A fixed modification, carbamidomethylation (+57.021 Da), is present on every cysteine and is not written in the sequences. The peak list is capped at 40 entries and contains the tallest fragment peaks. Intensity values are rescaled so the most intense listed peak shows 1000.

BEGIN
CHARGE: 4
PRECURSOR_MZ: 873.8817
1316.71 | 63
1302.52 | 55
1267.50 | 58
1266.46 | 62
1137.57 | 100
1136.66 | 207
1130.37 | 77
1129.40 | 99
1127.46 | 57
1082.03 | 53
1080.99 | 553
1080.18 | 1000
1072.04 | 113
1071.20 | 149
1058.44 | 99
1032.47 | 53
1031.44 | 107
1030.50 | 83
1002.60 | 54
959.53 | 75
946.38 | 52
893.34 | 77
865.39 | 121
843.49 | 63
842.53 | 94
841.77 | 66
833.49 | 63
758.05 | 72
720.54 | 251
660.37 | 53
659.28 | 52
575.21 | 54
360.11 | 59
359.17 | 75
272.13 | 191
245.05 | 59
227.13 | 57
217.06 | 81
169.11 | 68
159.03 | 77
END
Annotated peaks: none made
Putative peptide: none found
Precursor neutral mass: 3491.498 Da

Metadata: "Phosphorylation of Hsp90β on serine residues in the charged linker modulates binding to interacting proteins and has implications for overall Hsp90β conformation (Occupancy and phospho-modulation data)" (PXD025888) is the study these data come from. Sample: Homo sapiens. For these measurements the instrument was Orbitrap Fusion. Fragment tolerance: 0.5 m/z.